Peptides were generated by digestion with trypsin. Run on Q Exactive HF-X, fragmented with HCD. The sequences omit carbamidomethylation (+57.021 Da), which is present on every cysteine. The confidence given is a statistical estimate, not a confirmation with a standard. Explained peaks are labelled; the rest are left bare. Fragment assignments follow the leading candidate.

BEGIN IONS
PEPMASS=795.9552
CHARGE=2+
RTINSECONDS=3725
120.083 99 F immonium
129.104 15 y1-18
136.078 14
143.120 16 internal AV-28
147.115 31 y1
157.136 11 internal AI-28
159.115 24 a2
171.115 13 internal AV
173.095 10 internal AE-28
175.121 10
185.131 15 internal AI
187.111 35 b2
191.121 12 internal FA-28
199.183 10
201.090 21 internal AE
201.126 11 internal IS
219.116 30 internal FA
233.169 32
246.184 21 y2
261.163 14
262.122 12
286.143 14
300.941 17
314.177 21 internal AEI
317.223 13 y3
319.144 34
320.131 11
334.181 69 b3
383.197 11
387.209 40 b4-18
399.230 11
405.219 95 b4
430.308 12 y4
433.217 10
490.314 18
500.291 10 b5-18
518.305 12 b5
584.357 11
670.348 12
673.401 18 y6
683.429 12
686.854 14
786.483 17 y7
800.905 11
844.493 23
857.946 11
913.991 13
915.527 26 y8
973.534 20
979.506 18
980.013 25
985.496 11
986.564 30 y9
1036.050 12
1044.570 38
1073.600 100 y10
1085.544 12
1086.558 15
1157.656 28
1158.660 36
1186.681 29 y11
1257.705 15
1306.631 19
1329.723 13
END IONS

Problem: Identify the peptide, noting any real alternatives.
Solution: SVFAISAEINELAVK
Confidence: 0.99
Further peaks fit a co-eluting peptide: FNGILAEGAEVIEVK (2+), giving 262.122 is b2, 319.144 is b3, 844.493 is y8, 973.534 is y9, 1044.570 is y10, 1157.656 is y11